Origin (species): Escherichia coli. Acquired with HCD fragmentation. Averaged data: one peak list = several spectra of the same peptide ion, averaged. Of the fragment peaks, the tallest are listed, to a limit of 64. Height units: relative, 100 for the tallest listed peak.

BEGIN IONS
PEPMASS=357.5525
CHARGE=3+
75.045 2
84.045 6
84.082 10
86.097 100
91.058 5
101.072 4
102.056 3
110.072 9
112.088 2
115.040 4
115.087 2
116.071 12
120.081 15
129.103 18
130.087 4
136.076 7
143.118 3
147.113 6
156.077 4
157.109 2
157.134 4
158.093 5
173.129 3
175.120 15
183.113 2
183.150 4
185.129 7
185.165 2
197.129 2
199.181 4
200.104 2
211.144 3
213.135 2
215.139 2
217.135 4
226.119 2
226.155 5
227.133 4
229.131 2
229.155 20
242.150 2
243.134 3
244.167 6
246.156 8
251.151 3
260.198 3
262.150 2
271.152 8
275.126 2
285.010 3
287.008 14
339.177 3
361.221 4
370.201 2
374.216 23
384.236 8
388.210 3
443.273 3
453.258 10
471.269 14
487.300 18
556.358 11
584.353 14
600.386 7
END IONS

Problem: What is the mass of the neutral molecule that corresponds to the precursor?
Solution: Computed: 1069.636 Da. Method: (m/z − 1.00728) × 3.

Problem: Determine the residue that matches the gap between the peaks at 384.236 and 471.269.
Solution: A difference of 87.033 is observed; it matches serine (S), residue mass 87.032.

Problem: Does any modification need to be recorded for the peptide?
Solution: No modifications to list.

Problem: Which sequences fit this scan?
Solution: RNLSLLQAR
Probability correct: 99%

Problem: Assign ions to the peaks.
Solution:
86.10  imm. L/I
374.22  y3
487.30  y4
175.12  y1
471.27  b4
584.35  b5
556.36  a5
453.26  b4-H2O
246.16  y2
271.15  b2
384.24  b3
600.39  y5
84.05  imm. Q-NH3
158.09  y1-NH3
101.07  imm. Q
227.13  b4-H2O++
443.27  a4
112.09  imm. R-NH3
242.15  internal LQ
229.13  y2-NH3
157.11  y1-H2O
200.10  internal QA